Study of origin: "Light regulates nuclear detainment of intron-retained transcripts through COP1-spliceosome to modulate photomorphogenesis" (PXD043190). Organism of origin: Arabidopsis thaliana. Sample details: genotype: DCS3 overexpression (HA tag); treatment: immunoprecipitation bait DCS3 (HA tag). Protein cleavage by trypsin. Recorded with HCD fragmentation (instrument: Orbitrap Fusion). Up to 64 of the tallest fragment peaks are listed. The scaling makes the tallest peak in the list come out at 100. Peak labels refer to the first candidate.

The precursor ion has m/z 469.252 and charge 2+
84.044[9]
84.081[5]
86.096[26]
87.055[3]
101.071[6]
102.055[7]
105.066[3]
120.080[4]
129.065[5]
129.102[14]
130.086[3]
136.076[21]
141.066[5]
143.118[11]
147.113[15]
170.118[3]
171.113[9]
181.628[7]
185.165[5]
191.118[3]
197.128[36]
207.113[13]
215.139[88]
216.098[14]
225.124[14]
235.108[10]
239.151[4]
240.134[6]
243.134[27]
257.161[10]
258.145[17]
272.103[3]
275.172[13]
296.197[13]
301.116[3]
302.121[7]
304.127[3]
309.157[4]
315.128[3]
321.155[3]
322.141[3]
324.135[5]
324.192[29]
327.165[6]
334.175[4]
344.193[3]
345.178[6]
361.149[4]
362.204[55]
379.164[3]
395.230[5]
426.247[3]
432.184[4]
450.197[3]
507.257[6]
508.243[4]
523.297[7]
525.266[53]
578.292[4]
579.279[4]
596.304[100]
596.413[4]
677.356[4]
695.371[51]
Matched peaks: 84.044 imm(E-H2O), 84.081 imm(K-NH3), 86.096 imm(L/I), 101.071 imm(Q), 102.055 a1, 129.102 y1-H2O, 130.086 y1-NH3, 136.076 imm(Y), 143.118 internal VA-CO, 147.113 y1, 171.113 internal VA, 207.113 internal AY-CO, 215.139 a2, 216.098 internal SQ, 225.124 b2-H2O, 235.108 internal AY, 243.134 b2, 257.161 y2-H2O, 258.145 y2-NH3, 275.172 y2, 304.127 internal AYS-H2O, 322.141 internal AYS, 324.192 b3-H2O, 334.175 internal VAY, 344.193 y3-H2O, 345.178 y3-NH3, 361.149 internal YSQ-H2O, 362.204 y3, 379.164 internal YSQ, 395.230 b4-H2O, 450.197 internal AYSQ, 507.257 y4-H2O, 508.243 y4-NH3, 525.266 y4, 578.292 y5-H2O, 579.279 y5-NH3, 596.304 y5, 677.356 y6-H2O, 695.371 y6
Plausible peptides:
1) ELVAYSQK [0.99]
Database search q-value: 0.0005
Order not fixed by the main ion series: E1-L2